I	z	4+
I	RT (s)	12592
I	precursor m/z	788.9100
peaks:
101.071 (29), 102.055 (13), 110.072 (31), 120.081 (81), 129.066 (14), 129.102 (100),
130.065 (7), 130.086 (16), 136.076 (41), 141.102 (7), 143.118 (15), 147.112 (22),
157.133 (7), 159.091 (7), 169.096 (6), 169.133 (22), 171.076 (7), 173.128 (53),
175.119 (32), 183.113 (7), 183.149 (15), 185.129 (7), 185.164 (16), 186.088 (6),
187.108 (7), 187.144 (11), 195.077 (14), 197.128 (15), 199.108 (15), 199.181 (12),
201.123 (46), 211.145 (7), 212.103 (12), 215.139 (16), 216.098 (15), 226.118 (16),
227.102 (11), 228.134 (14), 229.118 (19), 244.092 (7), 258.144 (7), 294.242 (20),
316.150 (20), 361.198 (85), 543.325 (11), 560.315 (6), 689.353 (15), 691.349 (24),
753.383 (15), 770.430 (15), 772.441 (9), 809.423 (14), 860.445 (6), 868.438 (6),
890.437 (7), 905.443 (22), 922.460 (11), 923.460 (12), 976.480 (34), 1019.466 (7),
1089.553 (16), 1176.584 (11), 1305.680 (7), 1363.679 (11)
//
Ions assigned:
101.071: imm Q
110.072: imm H
159.091: imm W
175.119: y_1
258.144: int. GLS
361.198: y_2
691.349: y_5
860.445: b_16^2
905.443: y_7
922.460: b_9
923.460: b_9 M+1
976.480: y_8
1089.553: y_9
1176.584: y_10
1363.679: b_13
Best candidate: TGLSQLHNALNDVKDIQQSLADVSKDWR via the M+1 peak
Chance of being right: 0.90
Other possibilities: n/a
PTMs: none
Theoretical neutral mass: 3150.6058 Da
Backbone bonds with an ion: 10 of 27
Protein: Exocyst complex component 3 (EXOC3, O60645)
Location: 60-87
Species: Homo sapiens
Order not shown by the fragments: T1-A9, L10-V13, K14-I16, D22-V23, S24-D26

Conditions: Species: Homo sapiens. The sample: material: peripheral blood mononuclear cells; treatment: inflammatory stimulation plus dexamethasone; extract: nuclear proteins; method: Q Exactive LC-MS/MS. Digestion was done with trypsin. The spectra were recorded with HCD fragmentation.